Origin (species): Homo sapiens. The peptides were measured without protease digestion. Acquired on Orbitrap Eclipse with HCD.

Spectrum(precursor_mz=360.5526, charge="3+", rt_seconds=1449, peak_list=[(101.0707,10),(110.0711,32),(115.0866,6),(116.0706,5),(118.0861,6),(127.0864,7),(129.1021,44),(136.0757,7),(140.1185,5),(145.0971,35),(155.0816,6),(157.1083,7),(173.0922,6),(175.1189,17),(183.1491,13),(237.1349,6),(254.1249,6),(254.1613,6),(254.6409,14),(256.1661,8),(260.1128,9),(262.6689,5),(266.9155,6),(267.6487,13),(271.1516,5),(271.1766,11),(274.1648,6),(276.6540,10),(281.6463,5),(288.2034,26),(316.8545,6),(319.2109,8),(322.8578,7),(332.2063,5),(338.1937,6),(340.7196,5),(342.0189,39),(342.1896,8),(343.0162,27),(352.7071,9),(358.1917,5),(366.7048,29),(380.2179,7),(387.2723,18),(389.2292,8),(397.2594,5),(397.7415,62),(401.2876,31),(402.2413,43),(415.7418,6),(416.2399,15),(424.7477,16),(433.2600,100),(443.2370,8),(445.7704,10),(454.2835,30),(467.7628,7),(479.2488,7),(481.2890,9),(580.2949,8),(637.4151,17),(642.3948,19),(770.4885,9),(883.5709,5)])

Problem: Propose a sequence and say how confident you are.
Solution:
  TANRHVLRI | near certain, 99%

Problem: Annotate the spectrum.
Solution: 110.0711 is imm H, 145.0971 is a2, 155.0816 is b2-H2O, 173.0922 is b2, 271.1766 is y2-NH3, 281.6463 is b5-H2O^2, 288.2034 is y2, 319.2109 is y5^2, 342.1896 is ANR internal, 397.2594 is y6^2, 401.2876 is y3, 443.2370 is b4, 445.7704 is y7-NH3^2, 454.2835 is y7^2, 479.2488 is ANRH internal, 481.2890 is y8-NH3^2, 580.2949 is b5, 637.4151 is y5

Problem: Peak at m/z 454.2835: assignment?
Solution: The ion at m/z 454.2835 is y7^2, corresponding to the last 7 residues (NRHVLRI), charge 2+.